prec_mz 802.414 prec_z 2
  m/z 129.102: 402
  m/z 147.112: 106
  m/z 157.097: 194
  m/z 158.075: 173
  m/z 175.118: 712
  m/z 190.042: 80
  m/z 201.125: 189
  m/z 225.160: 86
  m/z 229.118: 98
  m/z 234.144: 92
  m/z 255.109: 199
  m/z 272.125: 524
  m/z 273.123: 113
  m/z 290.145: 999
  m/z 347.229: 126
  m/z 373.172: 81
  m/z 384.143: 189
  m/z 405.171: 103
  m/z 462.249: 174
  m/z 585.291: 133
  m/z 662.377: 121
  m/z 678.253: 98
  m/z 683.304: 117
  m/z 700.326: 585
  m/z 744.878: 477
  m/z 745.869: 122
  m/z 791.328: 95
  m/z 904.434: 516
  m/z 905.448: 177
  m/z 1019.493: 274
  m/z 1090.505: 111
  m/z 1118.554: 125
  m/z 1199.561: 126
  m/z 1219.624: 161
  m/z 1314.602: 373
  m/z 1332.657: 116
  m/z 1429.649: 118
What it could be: {"GVDLTVDNQTVDLSK": 0.99}
Chemical formula: C67H114N18O27 | Calculated monoisotopic mass: 1602.8101 Da | Matched intensity: 27% | Bonds covered: 10 of 14 | Protein: Cytoskeleton protein RodZ (rodZ, Q8DMX7) | Organism: Streptococcus pneumoniae | Measured neutral mass: 1602.813 Da
Ions assigned: [(129.102, "a2"), (147.112, "y1"), (157.097, "b2"), (234.144, "y2"), (272.125, "b3"), (347.229, "y3"), (462.249, "y4"), (662.377, "y6"), (1019.493, "y9"), (1118.554, "y10"), (1219.624, "y11")]
Likely interfering peptide: DRELADIISGEDDR [z=2] - y1 175.118, y2 290.145, y3 405.171, b6 700.326, y8 904.434, y10 1090.505, b13 1429.649

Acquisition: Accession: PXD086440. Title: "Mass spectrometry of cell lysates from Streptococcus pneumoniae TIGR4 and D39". Species listed for the study: Streptococcus pneumoniae TIGR4 and Streptococcus pneumoniae D39. Cleavage enzyme: trypsin. The instrument was Q Exactive HF.